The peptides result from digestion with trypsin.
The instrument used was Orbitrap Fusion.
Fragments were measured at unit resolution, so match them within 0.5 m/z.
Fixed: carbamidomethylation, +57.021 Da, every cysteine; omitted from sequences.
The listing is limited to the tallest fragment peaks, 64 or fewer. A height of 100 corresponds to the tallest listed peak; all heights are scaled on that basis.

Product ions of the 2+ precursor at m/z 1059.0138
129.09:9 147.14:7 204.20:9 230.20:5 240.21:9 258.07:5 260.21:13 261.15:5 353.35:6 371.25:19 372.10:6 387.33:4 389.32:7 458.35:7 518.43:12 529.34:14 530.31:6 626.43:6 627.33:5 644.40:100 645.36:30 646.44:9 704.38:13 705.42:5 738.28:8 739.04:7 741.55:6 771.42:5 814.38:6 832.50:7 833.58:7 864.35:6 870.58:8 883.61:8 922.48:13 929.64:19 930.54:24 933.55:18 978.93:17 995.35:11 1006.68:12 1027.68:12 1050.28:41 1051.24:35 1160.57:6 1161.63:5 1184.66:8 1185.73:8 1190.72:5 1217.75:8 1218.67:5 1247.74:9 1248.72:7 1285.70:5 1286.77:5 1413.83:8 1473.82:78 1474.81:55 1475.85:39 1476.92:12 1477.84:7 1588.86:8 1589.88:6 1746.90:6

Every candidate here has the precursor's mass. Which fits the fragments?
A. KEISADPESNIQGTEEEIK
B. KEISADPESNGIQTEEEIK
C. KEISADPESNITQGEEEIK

Candidate C: KEISADPESNITQGEEEIK. Ion types: b and y; matched: 21 for A, 19 for B and 25 for C.

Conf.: 0.99
Peak annotations:
y1 +K 147.14
y2 +I 260.21
y3 +E 389.32
y4 +E 518.43
y6 +GE 704.38
y7 +Q 832.50
y8 +T 933.55
y10 +NI 1160.57
y11 +S 1247.74
y13 +PE 1473.82
y14 +D 1588.86
y16 +SA 1746.90
y17^2 +I 930.54
y18^2 +E 995.35
b2 +KE 258.07
b3 +I 371.25
b4 +S 458.35
b5 +A 529.34
b6 +D 644.40
b7 +P 741.55
b8 +E 870.58
b11 +SNI 1184.66
b12 +T 1285.70
b13 +Q 1413.83
b17^2 929.64
y1-18 129.09
y7-18 814.38
b2-18 240.21
b3-18 353.35
b6-18 626.43
a2 230.20
prec-18^2 1050.28
b3 13C 372.10
b5 13C 530.31
b6 13C 645.36
y6 13C 705.42
y10 13C 1161.63
y11 13C 1248.72
b12 13C 1286.77
y13 13C 1474.81
y14 13C 1589.88